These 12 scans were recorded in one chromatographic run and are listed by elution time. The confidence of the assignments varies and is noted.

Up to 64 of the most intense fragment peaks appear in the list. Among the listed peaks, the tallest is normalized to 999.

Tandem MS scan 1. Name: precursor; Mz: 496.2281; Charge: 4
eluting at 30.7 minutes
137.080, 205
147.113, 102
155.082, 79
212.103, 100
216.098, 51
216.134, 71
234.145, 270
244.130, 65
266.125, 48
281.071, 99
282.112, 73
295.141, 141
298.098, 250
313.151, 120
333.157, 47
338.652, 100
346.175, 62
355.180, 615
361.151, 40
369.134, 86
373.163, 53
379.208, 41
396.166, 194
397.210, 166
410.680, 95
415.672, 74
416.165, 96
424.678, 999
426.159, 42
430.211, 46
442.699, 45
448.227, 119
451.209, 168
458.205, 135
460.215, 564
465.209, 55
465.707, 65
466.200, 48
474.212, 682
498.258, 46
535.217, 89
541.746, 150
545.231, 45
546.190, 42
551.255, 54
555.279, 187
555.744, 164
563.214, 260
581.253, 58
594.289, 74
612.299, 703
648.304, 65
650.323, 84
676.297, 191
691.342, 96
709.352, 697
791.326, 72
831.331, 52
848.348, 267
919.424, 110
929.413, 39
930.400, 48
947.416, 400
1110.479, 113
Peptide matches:
1. C[Carbamidomethyl]HAGHLN[Deamidated]GVYYPGGTYSK (confidence 0.99)
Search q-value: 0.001
Source protein: Fibrinogen gamma chain (FGG, A0A8D1JIK3)
Taxon: Sus scrofa
Fragment matches: 147.11 = y1, 155.08 = PG internal, 212.10 = PGG internal, 216.10 = GGT internal, 216.13 = y2-H2O, 234.15 = y2, 266.13 = HAG internal, 282.11 = b5^2+, 298.10 = b2, 313.15 = PGGT internal, 338.65 = b6^2+, 346.18 = y7-H2O^2+, 355.18 = y7^2+, 369.13 = b3, 379.21 = AGHL internal, 396.17 = b7^2+, 397.21 = y3, 415.67 = b8-H2O^2+, 416.17 = b8-NH3^2+, 424.68 = b8^2+, 426.16 = b4, 465.21 = b9-H2O^2+, 474.21 = b9^2+, 498.26 = y4, 535.22 = a5, 555.28 = y5, 555.74 = b10^2+, 563.21 = b5, 594.29 = y6-H2O, 612.30 = y6, 648.30 = a6, 676.30 = b6, 691.34 = y7-H2O, 709.35 = y7, 791.33 = b7, 848.35 = b8, 919.42 = a9, 929.41 = b9-H2O, 947.42 = b9, 1110.48 = b10

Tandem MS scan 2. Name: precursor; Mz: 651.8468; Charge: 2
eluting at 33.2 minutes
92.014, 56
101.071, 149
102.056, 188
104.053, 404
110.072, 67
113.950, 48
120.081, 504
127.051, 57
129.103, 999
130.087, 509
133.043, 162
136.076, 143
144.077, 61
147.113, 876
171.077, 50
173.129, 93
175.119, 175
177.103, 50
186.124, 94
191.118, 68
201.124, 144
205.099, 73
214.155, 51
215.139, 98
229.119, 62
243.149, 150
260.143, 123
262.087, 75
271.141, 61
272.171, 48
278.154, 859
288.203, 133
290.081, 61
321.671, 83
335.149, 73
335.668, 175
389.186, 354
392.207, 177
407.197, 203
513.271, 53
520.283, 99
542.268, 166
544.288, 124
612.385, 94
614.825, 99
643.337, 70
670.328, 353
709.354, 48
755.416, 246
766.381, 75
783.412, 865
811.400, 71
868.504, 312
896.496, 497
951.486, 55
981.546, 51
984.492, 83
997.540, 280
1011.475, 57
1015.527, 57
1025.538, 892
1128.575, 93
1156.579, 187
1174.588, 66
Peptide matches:
1. [Carbamidomethyl]-NVRDQLIEMK (confidence 0.65)
Fragment matches: 101.07 = Q immonium, 102.06 = E immonium, 104.05 = M immonium, 129.10 = y1-H2O, 130.09 = y1-NH3, 144.08 = a1, 147.11 = y1, 243.15 = a2, 260.14 = y2-H2O, 271.14 = b2, 278.15 = y2, 335.67 = b5^2+, 389.19 = y3-H2O, 392.21 = b6^2+, 407.20 = y3, 513.27 = b8^2+, 520.28 = y4, 542.27 = b4, 643.34 = precursor-NH3^2+, 670.33 = b5, 755.42 = a6, 766.38 = b6-NH3, 783.41 = b6, 868.50 = a7, 896.50 = b7, 997.54 = a8, 1015.53 = y8-NH3, 1025.54 = b8, 1156.58 = b9

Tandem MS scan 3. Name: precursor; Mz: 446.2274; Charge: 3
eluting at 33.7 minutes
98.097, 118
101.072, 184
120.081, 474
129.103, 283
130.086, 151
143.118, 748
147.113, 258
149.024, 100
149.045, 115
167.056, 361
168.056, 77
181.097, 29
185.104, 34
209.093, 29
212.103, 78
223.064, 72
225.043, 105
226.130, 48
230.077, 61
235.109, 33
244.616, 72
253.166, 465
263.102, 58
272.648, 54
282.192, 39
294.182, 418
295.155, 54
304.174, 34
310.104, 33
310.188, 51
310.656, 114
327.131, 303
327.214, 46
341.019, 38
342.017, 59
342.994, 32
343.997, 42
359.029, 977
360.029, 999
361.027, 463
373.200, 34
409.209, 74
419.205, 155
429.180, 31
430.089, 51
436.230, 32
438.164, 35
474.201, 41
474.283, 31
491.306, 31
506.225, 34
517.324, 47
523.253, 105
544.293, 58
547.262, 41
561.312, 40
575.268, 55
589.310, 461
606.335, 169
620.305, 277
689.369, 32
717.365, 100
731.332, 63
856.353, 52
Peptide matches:
1. [Carbamidomethyl]-LRFDQPNDFK (confidence 0.70)
Fragment matches: 101.07 = Q immonium, 120.08 = F immonium, 129.10 = y1-H2O, 130.09 = y1-NH3, 143.12 = a1, 147.11 = y1, 294.18 = y2, 310.19 = b2-NH3, 310.66 = y5^2+, 327.13 = PND internal, 327.21 = b2, 409.21 = y3, 419.21 = RFD internal, 474.20 = PNDF internal, 474.28 = b3, 506.23 = y4-NH3, 523.25 = y4, 547.26 = RFDQ internal, 561.31 = a4, 575.27 = y9-NH3^2+, 589.31 = b4, 620.31 = y5, 689.37 = a5, 717.37 = b5, 731.33 = y6-NH3

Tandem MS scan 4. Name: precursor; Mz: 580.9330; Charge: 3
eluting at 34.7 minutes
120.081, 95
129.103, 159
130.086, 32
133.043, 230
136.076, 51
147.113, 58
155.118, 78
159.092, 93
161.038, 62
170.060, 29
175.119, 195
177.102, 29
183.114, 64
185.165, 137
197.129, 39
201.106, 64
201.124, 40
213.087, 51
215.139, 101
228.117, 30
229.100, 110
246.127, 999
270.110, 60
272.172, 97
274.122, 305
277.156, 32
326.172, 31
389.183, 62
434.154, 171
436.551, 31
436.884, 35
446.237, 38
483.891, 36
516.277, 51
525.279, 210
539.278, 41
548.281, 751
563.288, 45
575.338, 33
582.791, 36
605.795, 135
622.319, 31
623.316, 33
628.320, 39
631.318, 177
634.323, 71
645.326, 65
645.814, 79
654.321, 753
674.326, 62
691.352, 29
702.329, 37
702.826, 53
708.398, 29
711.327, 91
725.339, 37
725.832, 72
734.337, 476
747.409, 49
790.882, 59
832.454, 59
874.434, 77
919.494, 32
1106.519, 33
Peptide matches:
1. C[Carbamidomethyl]LC[Carbamidomethyl]PDGFSLS[Formyl]STGRR (confidence 0.40)
2. C[Carbamidomethyl]LC[Carbamidomethyl]PDGFSLSS[Formyl]TGRR (confidence 0.40)
3. C[Carbamidomethyl]LC[Carbamidomethyl]PDGFSLSST[Formyl]GRR (confidence 0.05)
The doubt is over which residue is modified.
Fragment matches (top candidate): 120.08 = F immonium, 133.04 = a1, 175.12 = y1, 183.11 = SL-H2O internal, 201.12 = SL internal, 213.09 = PD internal, 246.13 = a2, 270.11 = PDG internal, 274.12 = b2, 434.15 = b3, 436.55 = y12^3+, 436.88 = y12^3+ isotope, 446.24 = y8^2+, 539.28 = y10-H2O^2+, 548.28 = y10^2+, 605.80 = y11^2+, 645.81 = y12-NH3^2+, 654.32 = y12^2+, 674.33 = y6-NH3, 691.35 = y6, 725.34 = y13-H2O^2+, 734.34 = y13^2+, 790.88 = y14^2+, 874.43 = y8-NH3

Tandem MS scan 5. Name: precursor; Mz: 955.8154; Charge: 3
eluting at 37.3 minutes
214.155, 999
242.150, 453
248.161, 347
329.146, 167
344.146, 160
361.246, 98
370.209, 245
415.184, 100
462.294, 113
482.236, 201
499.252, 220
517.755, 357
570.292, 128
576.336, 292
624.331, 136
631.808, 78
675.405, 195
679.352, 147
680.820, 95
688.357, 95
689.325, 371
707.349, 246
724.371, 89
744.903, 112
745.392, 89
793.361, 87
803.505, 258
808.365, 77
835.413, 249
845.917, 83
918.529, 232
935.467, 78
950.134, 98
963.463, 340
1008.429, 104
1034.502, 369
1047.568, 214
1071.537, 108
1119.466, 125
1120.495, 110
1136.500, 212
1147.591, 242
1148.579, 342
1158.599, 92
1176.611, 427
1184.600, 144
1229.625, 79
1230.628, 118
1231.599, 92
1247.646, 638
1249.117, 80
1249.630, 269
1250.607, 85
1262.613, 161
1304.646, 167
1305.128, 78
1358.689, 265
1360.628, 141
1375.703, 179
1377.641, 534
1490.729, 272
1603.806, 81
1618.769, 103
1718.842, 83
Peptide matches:
1. [Carbamidomethyl]-ALQEAHQQALDDLQAEEDKVNTLTK (confidence 0.65)
Fragment matches: 214.16 = a2, 242.15 = b2, 248.16 = y2, 329.15 = QEA internal, 344.15 = LDD internal, 361.25 = y3, 370.21 = b3, 415.18 = ALDD internal, 462.29 = y4, 482.24 = b8^2+, 499.25 = b4, 517.76 = b9^2+, 570.29 = b5, 576.34 = y5, 624.33 = y11^2+, 631.81 = b11^2+, 675.41 = y6, 679.35 = y12-H2O^2+, 680.82 = b12-NH3^2+, 688.36 = y12^2+, 689.33 = b12^2+, 707.35 = b6, 744.90 = y13^2+, 803.51 = y7, 835.41 = b7, 918.53 = y8, 935.47 = a8, 950.13 = precursor-NH3^3+, 963.46 = b8, 1034.50 = b9, 1047.57 = y9, 1071.54 = y19-NH3^2+, 1147.59 = b10, 1148.58 = y20^2+, 1158.60 = y10-H2O, 1176.61 = y10, 1229.63 = y11-H2O, 1230.63 = y11-NH3, 1247.65 = y11, 1262.61 = b11, 1358.69 = y12-NH3, 1360.63 = b12-NH3, 1375.70 = y12, 1377.64 = b12, 1490.73 = b13, 1603.81 = y14, 1618.77 = b14, 1718.84 = y15

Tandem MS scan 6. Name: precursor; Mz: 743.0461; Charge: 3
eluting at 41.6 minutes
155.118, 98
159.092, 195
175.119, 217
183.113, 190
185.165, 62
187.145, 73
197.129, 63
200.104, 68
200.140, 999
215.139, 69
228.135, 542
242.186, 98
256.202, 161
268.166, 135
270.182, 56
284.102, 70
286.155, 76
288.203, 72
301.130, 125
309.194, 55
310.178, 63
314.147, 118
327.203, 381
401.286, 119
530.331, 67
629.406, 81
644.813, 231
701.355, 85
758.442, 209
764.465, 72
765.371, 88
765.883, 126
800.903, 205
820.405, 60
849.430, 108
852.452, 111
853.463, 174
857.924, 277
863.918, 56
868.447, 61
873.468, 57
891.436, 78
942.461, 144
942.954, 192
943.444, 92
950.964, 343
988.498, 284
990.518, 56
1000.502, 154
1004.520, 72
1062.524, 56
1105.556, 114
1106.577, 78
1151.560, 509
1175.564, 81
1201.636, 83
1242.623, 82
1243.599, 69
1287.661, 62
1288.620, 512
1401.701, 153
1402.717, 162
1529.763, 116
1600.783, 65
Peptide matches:
1. NLVWNAGALHYS[Formyl]DEVEIIR (confidence 0.90)
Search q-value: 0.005
Fragment matches: 159.09 = W immonium, 175.12 = y1, 200.10 = AGA internal, 200.14 = a2, 228.14 = b2, 286.16 = VW internal, 288.20 = y2, 301.13 = WN internal, 309.19 = b3-H2O, 310.18 = b3-NH3, 314.15 = NAGA internal, 327.20 = b3, 401.29 = y3, 530.33 = y4, 644.81 = y10^2+, 701.36 = y11^2+, 758.44 = y6, 800.90 = y14^2+, 857.92 = y15^2+, 873.47 = y7, 950.96 = y16^2+, 988.50 = y8, 1000.50 = y17^2+, 1151.56 = y9, 1288.62 = y10, 1401.70 = y11, 1529.76 = y13

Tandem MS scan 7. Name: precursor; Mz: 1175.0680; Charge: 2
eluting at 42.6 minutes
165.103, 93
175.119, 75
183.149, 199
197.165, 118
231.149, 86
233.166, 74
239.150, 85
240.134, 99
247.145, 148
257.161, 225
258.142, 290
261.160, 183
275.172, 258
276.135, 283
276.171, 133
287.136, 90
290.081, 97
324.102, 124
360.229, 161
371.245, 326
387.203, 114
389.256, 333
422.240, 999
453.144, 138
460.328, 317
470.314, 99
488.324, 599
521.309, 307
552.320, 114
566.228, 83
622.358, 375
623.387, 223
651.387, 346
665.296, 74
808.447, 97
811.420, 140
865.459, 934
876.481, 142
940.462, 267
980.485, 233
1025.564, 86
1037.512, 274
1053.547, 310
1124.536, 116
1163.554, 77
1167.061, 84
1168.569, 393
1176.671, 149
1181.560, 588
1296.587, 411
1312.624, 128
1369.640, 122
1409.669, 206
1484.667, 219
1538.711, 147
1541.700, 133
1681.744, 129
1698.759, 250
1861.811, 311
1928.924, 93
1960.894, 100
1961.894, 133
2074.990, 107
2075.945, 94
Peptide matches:
1. KFLVYC[Carbamidomethyl]EIDGSGN[Deamidated]GWTVFQK (confidence 0.99)
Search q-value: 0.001
Source protein: Fibrinogen gamma chain (FGG, A0A8D1JIK3)
Taxon: Sus scrofa
Fragment matches: 233.17 = FL-CO internal, 247.15 = VF internal, 257.16 = y2-H2O, 258.14 = y2-NH3, 261.16 = FL internal, 275.17 = y2, 276.14 = FQ internal, 276.17 = b2, 290.08 = C[Carbamidomethyl]E internal, 324.10 = YC[Carbamidomethyl] internal, 360.23 = FLV internal, 371.25 = b3-H2O, 387.20 = WTV internal, 389.26 = b3, 422.24 = y3, 453.14 = YC[Carbamidomethyl]E internal, 460.33 = a4, 470.31 = b4-H2O, 488.32 = b4, 521.31 = y4, 566.23 = YC[Carbamidomethyl]EI internal, 622.36 = y5, 651.39 = b5, 811.42 = b6, 865.46 = y7, 940.46 = b7, 980.49 = y8, 1037.51 = y9, 1053.55 = b8, 1124.54 = y10, 1163.55 = y11-H2O, 1168.57 = b9, 1181.56 = y11, 1296.59 = y12, 1312.62 = b11, 1369.64 = b12, 1409.67 = y13, 1484.67 = b13, 1538.71 = y14, 1541.70 = b14, 1698.76 = y15, 1861.81 = y16, 1960.89 = y17, 1961.89 = y17 isotope

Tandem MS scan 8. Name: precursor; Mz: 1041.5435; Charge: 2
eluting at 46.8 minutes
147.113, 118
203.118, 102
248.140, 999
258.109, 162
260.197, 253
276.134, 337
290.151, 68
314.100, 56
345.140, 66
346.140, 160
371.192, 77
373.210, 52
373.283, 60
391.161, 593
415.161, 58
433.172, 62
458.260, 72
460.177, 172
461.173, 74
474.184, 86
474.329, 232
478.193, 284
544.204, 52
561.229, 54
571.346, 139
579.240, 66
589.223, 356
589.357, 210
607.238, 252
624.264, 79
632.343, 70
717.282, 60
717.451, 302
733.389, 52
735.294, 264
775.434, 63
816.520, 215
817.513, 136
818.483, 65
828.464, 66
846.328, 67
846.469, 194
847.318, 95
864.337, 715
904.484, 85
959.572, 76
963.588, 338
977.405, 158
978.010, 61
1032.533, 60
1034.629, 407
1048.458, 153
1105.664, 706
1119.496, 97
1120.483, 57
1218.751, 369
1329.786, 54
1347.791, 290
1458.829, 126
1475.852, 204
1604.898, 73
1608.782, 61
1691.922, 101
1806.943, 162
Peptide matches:
1. [Carbamidomethyl]-AFDSEQEIAAFVKDTILK (confidence 0.75)
Fragment matches: 147.11 = y1, 248.14 = a2, 258.11 = EQ internal, 260.20 = y2, 276.13 = b2, 290.15 = AAF internal, 345.14 = SEQ internal, 371.19 = QEI internal, 373.28 = y3, 391.16 = b3, 458.26 = KDTI internal, 474.18 = SEQE internal, 474.33 = y4, 478.19 = b4, 571.35 = y5-H2O, 579.24 = a5, 589.22 = b5-H2O, 589.36 = y5, 607.24 = b5, 717.28 = b6-H2O, 717.45 = y6, 735.29 = b6, 816.52 = y7, 846.33 = b7-H2O, 846.47 = y15^2+, 847.32 = b7-NH3, 864.34 = b7, 963.59 = y8, 1032.53 = precursor-H2O^2+, 1034.63 = y9, 1048.46 = b9, 1105.66 = y10, 1119.50 = b10, 1218.75 = y11, 1329.79 = y12-H2O, 1347.79 = y12, 1458.83 = y13-NH3, 1475.85 = y13, 1604.90 = y14, 1691.92 = y15, 1806.94 = y16

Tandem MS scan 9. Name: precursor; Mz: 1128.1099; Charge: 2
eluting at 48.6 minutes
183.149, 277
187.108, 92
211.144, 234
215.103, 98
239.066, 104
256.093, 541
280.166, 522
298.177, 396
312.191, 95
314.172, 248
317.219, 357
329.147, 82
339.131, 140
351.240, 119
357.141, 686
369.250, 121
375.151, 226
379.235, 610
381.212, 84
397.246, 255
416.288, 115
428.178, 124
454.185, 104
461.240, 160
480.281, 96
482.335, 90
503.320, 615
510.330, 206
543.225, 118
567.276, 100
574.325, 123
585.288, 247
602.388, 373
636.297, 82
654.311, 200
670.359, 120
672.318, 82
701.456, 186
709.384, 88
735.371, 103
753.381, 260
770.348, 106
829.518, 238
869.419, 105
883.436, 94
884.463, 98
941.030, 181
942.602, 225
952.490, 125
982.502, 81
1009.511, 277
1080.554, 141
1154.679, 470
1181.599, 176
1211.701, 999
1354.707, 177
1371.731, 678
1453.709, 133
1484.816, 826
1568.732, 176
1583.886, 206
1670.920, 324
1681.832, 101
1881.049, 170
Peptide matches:
1. [Carbamidomethyl]-DTTPLSVLC[Carbamidomethyl]GPDIQVVSVGIK (confidence 0.50)
2. D[Carbamidomethyl]TTPLSVLC[Carbamidomethyl]GPDIQVVSVGIK (confidence 0.10)
The doubt is over which residue is modified.
Fragment matches (top candidate): 183.15 = PL-CO internal, 187.11 = SV internal, 211.14 = PL internal, 256.09 = b2-H2O, 280.17 = PLS-H2O internal, 298.18 = PLS internal, 312.19 = TPL internal, 317.22 = y3, 357.14 = b3-H2O, 375.15 = b3, 397.25 = PLSV internal, 416.29 = y4, 503.32 = y5, 510.33 = PLSVL internal, 567.28 = b5-H2O, 585.29 = b5, 602.39 = y6, 654.31 = b6-H2O, 670.36 = PLSVLC[Carbamidomethyl] internal, 672.32 = b6, 701.46 = y7, 753.38 = b7-H2O, 829.52 = y8, 941.03 = y18^2+, 942.60 = y9, 1154.68 = y11, 1211.70 = y12, 1354.71 = y13-NH3, 1371.73 = y13, 1484.82 = y14, 1583.89 = y15, 1670.92 = y16, 1881.05 = y18

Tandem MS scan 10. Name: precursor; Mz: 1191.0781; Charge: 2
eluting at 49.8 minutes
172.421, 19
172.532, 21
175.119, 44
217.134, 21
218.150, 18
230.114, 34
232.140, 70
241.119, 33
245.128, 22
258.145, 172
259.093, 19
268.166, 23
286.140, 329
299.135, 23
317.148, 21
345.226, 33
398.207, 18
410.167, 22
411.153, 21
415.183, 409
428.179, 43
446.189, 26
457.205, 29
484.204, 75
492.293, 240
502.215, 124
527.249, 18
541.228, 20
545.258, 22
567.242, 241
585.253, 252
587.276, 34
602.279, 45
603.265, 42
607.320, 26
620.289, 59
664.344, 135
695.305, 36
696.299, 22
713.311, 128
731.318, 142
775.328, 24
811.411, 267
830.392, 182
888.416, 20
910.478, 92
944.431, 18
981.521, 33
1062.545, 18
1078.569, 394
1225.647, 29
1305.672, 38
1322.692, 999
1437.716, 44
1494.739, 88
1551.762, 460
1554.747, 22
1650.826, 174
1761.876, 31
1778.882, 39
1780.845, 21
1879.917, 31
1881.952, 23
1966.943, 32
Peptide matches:
1. [Carbamidomethyl]-VEESTQVGGDPFPAVFGDFLGR (confidence 0.75)
Fragment matches: 175.12 = y1, 217.13 = PF-CO internal, 230.11 = TQ internal, 232.14 = y2, 245.13 = PF internal, 258.15 = a2, 259.09 = EE internal, 268.17 = PAV internal, 286.14 = b2, 299.14 = STQ-H2O internal, 317.15 = STQ internal, 345.23 = y3, 415.18 = b3, 446.19 = ESTQ internal, 457.21 = DPFP internal, 484.20 = b4-H2O, 492.29 = y4, 502.22 = b4, 585.25 = b5-H2O, 603.27 = b5, 607.32 = y5, 664.34 = y6, 713.31 = b6-H2O, 731.32 = b6, 811.41 = y7, 830.39 = b7, 910.48 = y8, 944.43 = b9, 981.52 = y9, 1078.57 = y10, 1225.65 = y11, 1305.67 = y12-NH3, 1322.69 = y12, 1437.72 = y13, 1494.74 = y14, 1551.76 = y15, 1650.83 = y16, 1761.88 = y17-NH3, 1778.88 = y17

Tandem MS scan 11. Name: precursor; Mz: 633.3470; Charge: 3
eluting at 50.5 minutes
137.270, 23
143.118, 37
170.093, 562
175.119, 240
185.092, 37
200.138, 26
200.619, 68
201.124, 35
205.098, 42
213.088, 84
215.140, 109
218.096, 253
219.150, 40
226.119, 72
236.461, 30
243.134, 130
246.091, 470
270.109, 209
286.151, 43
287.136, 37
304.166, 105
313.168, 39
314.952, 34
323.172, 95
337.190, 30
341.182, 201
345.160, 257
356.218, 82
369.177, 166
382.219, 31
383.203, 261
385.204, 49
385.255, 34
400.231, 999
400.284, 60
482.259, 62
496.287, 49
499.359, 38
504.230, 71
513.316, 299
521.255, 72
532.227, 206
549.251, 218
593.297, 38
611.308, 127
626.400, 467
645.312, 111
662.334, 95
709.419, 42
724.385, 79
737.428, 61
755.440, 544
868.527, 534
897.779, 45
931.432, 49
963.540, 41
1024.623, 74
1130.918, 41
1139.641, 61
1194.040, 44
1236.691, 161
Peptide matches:
1. [Carbamidomethyl]-GMVFGIPDGVLELIPQR (confidence 0.70)
Fragment matches: 175.12 = y1, 185.09 = PD-CO internal, 200.62 = y3^2+, 205.10 = FG internal, 213.09 = PD internal, 215.14 = LE-CO internal, 218.10 = a2, 226.12 = PQ internal, 243.13 = LE internal, 246.09 = b2, 270.11 = PDG internal, 286.15 = y2-NH3, 304.17 = VFG internal, 345.16 = b3, 356.22 = LEL internal, 369.18 = PDGV internal, 382.22 = y3-H2O, 383.20 = y3-NH3, 400.23 = y3, 482.26 = PDGVL internal, 496.29 = y4-NH3, 513.32 = y4, 521.26 = a5, 549.25 = b5, 611.31 = PDGVLE internal, 626.40 = y5, 662.33 = b6, 737.43 = y6-H2O, 755.44 = y6, 868.53 = y7, 931.43 = b9, 1024.62 = y9, 1139.64 = y10, 1236.69 = y11

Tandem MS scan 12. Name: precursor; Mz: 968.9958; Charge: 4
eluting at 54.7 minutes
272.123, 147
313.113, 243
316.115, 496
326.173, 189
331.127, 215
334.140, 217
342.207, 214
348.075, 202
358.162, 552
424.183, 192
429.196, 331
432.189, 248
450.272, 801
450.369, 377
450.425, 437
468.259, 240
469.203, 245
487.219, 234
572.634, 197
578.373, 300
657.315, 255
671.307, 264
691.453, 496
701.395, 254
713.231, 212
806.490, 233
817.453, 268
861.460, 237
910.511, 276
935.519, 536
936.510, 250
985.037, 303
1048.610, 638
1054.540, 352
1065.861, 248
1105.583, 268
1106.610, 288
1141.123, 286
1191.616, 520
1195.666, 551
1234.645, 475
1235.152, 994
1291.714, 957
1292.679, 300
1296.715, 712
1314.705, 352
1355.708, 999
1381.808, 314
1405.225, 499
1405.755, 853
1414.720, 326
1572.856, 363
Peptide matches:
1. GVDNTFADELVELSTALEHQEYITFLEDLKGFVK isolated at M+2 (confidence 0.90)
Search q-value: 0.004
Fragment matches: 272.12 = b3, 313.11 = DNT-H2O internal, 316.12 = ADE internal, 331.13 = DNT internal, 334.14 = FAD internal, 358.16 = DEL internal, 429.20 = ADEL internal, 450.27 = y4, 468.26 = y8^2+, 469.20 = b5-H2O, 487.22 = b5, 578.37 = y5, 691.45 = y6, 806.49 = y7, 935.52 = y8, 1048.61 = y9, 1195.67 = y10, 1234.65 = y21^2+, 1235.15 = y21^2+ isotope, 1296.72 = y11, 1355.71 = y23^2+, 1405.23 = y24^2+, 1572.86 = y13

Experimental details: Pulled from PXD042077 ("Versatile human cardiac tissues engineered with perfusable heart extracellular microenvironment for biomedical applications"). Material from Sus scrofa domesticus was analysed. Sample details: material: decellularized heart extracellular matrix hydrogel. Enzymatic digestion was performed using trypsin. Instrument: Q Exactive HF (fragmentation by HCD).